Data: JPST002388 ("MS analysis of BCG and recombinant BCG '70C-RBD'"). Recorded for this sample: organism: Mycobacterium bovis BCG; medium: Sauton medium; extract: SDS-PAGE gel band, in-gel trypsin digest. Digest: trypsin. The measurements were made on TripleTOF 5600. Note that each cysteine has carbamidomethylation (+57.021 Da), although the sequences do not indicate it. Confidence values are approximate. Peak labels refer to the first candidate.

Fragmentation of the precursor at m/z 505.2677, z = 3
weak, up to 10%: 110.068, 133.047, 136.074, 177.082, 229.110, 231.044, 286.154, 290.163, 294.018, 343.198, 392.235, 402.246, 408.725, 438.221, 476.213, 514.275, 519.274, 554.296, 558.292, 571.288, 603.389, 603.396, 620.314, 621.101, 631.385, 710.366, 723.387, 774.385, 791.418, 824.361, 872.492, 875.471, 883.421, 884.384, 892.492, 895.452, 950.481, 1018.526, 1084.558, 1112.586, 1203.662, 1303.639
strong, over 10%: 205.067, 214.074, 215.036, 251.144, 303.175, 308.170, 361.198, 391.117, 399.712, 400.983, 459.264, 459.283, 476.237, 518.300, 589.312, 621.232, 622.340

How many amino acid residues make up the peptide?
The peptide has 14 residues.

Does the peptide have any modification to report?
No, there is none to report.

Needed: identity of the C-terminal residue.
That is arginine (R).

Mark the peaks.
110.068 (imm. H), 136.074 (imm. Y), 286.154 (y3-NH3), 303.175 (y3), 308.170 (int(LHG)), 402.246 (y4), 459.264 (y5), 518.300 (b5), 519.274 (b9-H2O²⁺), 603.396 (a6), 622.340 (y6), 631.385 (b6), 723.387 (y7), 791.418 (b7), 883.421 (y8), 1303.639 (y12)

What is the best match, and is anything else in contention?
PILHGLCTYGVAGR - 99%

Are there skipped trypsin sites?
Count: 0.

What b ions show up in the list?
b5, b6 and b7.

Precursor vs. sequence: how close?
The m/z calculates to 505.2696, so the error is -3.9 ppm.